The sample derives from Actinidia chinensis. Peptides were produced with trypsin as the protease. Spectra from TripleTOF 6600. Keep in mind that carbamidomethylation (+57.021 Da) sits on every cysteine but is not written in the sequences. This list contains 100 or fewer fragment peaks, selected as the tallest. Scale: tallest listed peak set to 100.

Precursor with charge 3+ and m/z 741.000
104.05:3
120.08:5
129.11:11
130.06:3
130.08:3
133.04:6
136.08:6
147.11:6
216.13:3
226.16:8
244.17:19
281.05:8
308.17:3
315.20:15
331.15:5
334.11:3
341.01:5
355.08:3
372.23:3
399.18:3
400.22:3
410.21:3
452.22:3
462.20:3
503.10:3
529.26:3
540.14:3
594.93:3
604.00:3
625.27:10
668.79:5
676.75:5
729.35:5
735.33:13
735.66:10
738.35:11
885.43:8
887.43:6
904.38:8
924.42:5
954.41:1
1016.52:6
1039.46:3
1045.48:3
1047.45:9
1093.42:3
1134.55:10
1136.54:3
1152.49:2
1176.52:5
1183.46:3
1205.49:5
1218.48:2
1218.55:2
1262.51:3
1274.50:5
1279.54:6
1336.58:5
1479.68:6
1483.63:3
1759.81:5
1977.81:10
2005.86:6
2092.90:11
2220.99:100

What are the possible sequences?
KSDMYLFCCSYTHNVAPK
Conf.: 0.99

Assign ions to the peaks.
147.11 (y1); 244.17 (y2); 315.20 (y3); 1016.52 (y9); 1336.58 (y11); 668.79 (y11++); 1483.63 (y12); 1759.81 (y14); 2005.86 (y16); 2092.90 (y17); 216.13 (b2); 462.20 (b4); 625.27 (b5); 738.35 (b6); 885.43 (b7); 1205.49 (b9); 1977.81 (b16); 226.16 (y2-H2O); 1274.50 (b10-H2O); 735.33 (p-NH3+++); 2220.99 (p); 334.11 (int SDM); 452.22 (int THNV); 104.05 (imm. M); 120.08 (imm. F); 133.04 (imm. C(cam))